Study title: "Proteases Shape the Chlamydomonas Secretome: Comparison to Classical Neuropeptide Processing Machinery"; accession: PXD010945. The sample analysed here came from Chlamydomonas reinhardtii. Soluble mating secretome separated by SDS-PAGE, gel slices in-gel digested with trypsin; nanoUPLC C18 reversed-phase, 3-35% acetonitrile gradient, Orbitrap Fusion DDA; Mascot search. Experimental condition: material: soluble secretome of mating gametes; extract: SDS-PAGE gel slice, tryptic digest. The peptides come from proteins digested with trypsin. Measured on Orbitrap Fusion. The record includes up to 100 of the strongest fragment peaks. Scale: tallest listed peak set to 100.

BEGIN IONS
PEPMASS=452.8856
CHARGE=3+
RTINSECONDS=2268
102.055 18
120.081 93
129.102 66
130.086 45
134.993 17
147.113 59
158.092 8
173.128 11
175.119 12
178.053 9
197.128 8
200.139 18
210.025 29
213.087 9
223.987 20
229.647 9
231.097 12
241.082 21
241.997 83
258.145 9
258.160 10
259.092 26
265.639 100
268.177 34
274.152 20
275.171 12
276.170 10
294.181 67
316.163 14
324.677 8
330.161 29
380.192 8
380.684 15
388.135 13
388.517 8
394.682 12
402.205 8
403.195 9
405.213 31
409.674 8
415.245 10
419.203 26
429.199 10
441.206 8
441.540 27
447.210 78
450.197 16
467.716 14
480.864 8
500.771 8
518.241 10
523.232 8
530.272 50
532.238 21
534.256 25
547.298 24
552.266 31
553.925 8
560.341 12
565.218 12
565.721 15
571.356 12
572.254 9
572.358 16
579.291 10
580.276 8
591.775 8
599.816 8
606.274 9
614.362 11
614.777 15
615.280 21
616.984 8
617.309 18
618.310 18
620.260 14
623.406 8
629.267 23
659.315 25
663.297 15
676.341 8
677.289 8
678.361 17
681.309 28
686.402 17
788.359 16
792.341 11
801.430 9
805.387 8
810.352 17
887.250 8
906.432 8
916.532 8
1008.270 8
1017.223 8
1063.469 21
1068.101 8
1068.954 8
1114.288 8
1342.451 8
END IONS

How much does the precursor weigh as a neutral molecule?
The m/z less the proton mass (1.00728), all multiplied by 3, is 1355.635 Da.

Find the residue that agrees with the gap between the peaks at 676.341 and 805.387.
Difference 129.046, in line with glutamate (E) (residue mass 129.043).

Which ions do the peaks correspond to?
147.113 is y1 | 294.181 is y2 | 552.266 is y4 | 681.309 is y5 | 810.352 is y6 | 614.777 is y9 2+ | 547.298 is b4 | 274.152 is b4 2+ | 676.341 is b5 | 805.387 is b6 | 403.195 is b6 2+ | 467.716 is b7 2+ | 1063.469 is b8 | 532.238 is b8 2+ | 129.102 is y1-H2O | 130.086 is y1-NH3 | 276.170 is y2-H2O | 405.213 is y3-H2O | 534.256 is y4-H2O | 663.297 is y5-H2O | 792.341 is y6-H2O | 268.177 is b2-NH3 | 415.245 is b3-NH3 | 530.272 is b4-NH3 | 265.639 is b4-NH3 2+ | 659.315 is b5-NH3 | 330.161 is b5-NH3 2+ | 788.359 is b6-NH3 | 394.682 is b6-NH3 2+ | 523.232 is b8-H2O 2+ | 447.210 is precursor-NH3 3+ | 231.097 is internal-EE-CO | 241.082 is internal-EE-H2O | 259.092 is internal-EE | 388.135 is internal-EEE | 419.203 is internal-RFD | 102.055 is immonium E | 120.081 is immonium F | 615.280 is y9 2+ M+1

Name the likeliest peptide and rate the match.
KRFDEEEEFK
Reliability: very high

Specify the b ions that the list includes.
b4, b5, b6, b7 and b8.

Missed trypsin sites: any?
2; cleavage was missed after K1 and R2.

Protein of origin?
arginine--tRNA ligase (CHLRE_03g143887v5, A0A2K3DV46), residues 221 to 230.